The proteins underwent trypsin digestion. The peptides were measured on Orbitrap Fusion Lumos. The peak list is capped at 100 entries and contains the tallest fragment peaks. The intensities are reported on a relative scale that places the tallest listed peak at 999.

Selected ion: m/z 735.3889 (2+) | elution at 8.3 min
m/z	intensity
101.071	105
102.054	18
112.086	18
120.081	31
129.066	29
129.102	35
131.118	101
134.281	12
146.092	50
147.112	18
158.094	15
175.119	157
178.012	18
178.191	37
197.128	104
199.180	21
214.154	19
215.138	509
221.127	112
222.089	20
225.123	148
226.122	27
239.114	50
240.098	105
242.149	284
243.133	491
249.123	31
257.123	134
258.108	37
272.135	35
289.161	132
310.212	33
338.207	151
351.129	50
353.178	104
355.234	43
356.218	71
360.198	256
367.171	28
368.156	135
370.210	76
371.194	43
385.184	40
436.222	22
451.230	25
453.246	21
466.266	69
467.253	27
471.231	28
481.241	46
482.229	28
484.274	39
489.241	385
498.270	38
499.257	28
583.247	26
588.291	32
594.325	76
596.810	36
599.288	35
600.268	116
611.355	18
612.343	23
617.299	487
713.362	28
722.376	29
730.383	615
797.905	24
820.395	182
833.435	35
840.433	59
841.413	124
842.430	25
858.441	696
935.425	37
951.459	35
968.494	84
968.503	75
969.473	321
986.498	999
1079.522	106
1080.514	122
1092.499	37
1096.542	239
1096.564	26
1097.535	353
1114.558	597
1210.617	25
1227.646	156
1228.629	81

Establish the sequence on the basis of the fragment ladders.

From precursor m/z 735.3889 and charge 2+, the neutral mass comes to 1468.763 Da.

Start at 19.018 (water plus a proton) and follow the y series from the C-terminus:
y1 175.119: +156.101 = R
y2 289.161: +114.042 = N
y3 360.198: +71.037 = A
y4 489.241: +129.043 = E
y5 617.299: +128.058 = Q
y6 730.383: +113.084 = L/I
y7 858.441: +128.058 = Q
y8 986.498: +128.057 = Q
y9 1114.558: +128.060 = Q
y10 1227.646: +113.088 = L/I
The last y ion falls 242.12 short of MH+, which corresponds to possibly E + L/I, or K + N

b ions: N-terminus first, starting mass one proton (1.007):
b2 243.133: +242.126 = possibly E + L/I, or K + N
b3 356.218: +113.085 = L/I
b4 484.274: +128.056 = Q

Reading, N- to C-terminus: <gap 242.126>LQQQLQEANR (unresolved stretches are given as masses). I and L are not distinguished.

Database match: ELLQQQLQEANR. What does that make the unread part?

EL weighs 242.127, for the gap of 242.126.
Whole peptide: calculated 1468.763 Da, measured 1468.763.

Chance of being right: 99%
Identified fragments:
y(1): 175.119
y(2): 289.161
y(3): 360.198
y(4): 489.241
y(5): 617.299
y(6): 730.383
y(7): 858.441
y(8): 986.498
y(9): 1114.558
y(10): 1227.646
b(2): 243.133
b(3): 356.218
b(4): 484.274
y(1)-NH3: 158.094
y(2)-NH3: 272.135
y(4)-H2O: 471.231
y(5)-H2O: 599.288
y(5)-NH3: 600.268
y(6)-NH3: 713.362
y(7)-H2O: 840.433
y(7)-NH3: 841.413
y(8)-H2O: 968.494
y(8)-NH3: 969.473
y(9)-H2O: 1096.542
y(9)-NH3: 1097.535
y(10)-NH3: 1210.617
b(2)-H2O: 225.123
b(3)-H2O: 338.207
b(4)-H2O: 466.266
b(4)-NH3: 467.253
b(5)-H2O: 594.325
b(6)-H2O: 722.376
a(1): 102.054
a(2): 215.138
int. LQ-CO: 214.154
int. QE-H2O: 240.098
int. LQ: 242.149
int. QQ: 257.123
int. QE: 258.108
int. LQE-H2O: 353.178
int. LLQ: 355.234
int. LQQ: 370.210
int. LQE: 371.194
int. QQQ: 385.184
Imm-Q: 101.071
Imm-R-NH3: 112.086